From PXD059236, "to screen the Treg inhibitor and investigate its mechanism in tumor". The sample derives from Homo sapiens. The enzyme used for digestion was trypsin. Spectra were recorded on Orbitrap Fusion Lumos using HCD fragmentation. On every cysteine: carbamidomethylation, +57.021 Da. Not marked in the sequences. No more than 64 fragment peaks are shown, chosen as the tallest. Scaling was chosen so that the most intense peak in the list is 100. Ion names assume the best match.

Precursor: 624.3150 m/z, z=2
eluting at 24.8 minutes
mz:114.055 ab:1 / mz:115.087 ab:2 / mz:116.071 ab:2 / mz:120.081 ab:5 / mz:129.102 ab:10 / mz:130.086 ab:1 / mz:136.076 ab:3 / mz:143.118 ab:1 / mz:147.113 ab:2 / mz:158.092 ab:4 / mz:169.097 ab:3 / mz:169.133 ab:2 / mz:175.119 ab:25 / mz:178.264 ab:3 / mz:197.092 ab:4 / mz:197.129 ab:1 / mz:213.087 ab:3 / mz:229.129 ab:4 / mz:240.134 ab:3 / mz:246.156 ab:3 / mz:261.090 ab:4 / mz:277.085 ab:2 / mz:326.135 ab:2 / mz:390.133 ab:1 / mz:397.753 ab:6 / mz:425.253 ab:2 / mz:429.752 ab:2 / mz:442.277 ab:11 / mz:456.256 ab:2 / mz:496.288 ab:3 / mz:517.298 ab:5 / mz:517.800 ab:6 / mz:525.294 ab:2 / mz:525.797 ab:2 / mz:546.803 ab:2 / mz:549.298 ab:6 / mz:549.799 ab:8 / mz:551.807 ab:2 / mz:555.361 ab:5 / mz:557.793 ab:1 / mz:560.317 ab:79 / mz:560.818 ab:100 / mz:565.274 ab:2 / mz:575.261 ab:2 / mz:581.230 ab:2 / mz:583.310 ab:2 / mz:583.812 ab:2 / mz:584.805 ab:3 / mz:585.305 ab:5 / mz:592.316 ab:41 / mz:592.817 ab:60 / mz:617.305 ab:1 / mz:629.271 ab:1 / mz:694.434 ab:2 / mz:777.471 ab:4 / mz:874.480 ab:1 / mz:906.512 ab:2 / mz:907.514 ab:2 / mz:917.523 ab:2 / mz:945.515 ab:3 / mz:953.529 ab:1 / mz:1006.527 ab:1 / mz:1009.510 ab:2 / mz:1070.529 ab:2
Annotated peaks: b1 = 114.055, y1-NH3 = 158.092, y1 = 175.119, b2-CH4SO = 197.092, y2-NH3 = 229.129, y2 = 246.156, b2 = 261.090, b3-CH4SO = 326.135, b3 = 390.133, y7-CH4SO++ = 397.753, y4-NH3 = 425.253, y7++ = 429.752, y4 = 442.277, y5 = 555.361, precursor-CH4SO++ = 592.316, precursor-CH4SO++ 13C = 592.817, b5-CH4SO = 629.271, y6-NH3 = 694.434, b9-CH4SO = 1009.510
Peptide candidates:
* [+42.0106]-AM[+15.9949]EM[+15.9949]RLPVAR 0.90
Modifications: acetylation on the N-terminus, oxidation on M2 and oxidation on M4 | Elemental formula: C51H90N16O16S2 | Intensity explained: 38% | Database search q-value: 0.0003 | Protein match: Exosome complex component RRP4 (EXOSC2, Q13868) | Residues whose order the peaks leave open: M4-R5, P7-V8